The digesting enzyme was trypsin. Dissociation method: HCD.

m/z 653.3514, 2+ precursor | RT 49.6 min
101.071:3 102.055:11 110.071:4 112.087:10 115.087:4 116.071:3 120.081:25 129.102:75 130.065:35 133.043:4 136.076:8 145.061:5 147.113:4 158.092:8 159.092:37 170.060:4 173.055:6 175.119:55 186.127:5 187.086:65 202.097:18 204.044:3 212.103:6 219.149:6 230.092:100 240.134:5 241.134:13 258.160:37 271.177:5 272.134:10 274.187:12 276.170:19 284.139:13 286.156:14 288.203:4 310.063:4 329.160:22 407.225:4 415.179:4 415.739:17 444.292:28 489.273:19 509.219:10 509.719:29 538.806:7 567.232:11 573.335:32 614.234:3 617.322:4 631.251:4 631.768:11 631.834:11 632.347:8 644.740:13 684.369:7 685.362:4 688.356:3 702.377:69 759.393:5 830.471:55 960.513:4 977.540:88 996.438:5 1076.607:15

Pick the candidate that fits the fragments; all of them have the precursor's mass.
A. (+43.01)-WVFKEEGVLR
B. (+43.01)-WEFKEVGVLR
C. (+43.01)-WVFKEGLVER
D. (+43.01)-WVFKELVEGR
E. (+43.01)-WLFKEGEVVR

Candidate A: (+43.01)-WVFKEEGVLR.

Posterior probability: 99%
Interpreted peaks: 102.055: immonium E, 112.087: immonium R-NH3, 120.081: immonium F, 158.092: y1-NH3, 159.092: immonium W, 175.119: y1, 202.097: a1, 230.092: b1, 271.177: y2-NH3, 276.170: int. FK, 288.203: y2, 329.160: b2, 407.225: y7-NH3++, 415.179: int. EEGV, 415.739: y7++, 444.292: y4, 489.273: y8++, 538.806: y9++, 573.335: y5, 684.369: y6-H2O, 702.377: y6, 830.471: y7, 960.513: y8-NH3, 977.540: y8, 1076.607: y9